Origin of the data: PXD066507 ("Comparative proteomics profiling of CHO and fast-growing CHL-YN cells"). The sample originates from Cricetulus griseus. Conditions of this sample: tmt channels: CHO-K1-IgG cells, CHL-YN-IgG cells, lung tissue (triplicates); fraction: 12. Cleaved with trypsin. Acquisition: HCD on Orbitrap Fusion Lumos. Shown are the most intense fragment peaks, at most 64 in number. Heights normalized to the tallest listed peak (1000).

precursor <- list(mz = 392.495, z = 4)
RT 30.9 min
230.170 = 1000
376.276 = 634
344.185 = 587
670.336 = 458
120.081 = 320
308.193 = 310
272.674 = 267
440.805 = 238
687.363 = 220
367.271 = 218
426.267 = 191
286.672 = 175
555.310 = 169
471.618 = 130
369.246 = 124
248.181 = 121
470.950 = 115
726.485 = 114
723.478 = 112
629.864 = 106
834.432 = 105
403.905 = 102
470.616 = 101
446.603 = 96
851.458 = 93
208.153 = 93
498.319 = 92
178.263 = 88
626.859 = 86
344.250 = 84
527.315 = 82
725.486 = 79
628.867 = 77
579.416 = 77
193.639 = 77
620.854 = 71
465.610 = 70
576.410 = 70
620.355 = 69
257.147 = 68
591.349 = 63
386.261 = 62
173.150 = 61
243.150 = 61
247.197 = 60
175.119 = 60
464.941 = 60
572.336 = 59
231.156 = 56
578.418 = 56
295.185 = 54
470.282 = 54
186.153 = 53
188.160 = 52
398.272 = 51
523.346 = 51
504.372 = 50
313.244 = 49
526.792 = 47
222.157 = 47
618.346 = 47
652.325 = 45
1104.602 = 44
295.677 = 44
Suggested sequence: (+229.16)-RGEDFK(+229.16)K(+229.16) - confident
Modified residues: a TMT 6/10/11-plex tag on the N-terminus, a TMT 6/10/11-plex tag on K6 and a TMT 6/10/11-plex tag on K7
Source protein: UBX domain-containing protein 4 (Ubxn4, G3GZQ8)
Residues: 472-478
Taxon: Cricetulus griseus
Marked peaks: 376.276: y1; 367.271: y2(2+); 440.805: y3(2+); 498.319: y4(2+); 591.349: y6(2+); 193.639: b1(2+); 572.336: b3; 286.672: b3(2+); 687.363: b4; 344.185: b4(2+); 834.432: b5; 426.267: b2-NH3; 555.310: b3-NH3; 670.336: b4-NH3; 120.081: imm(F); 230.170: whole tag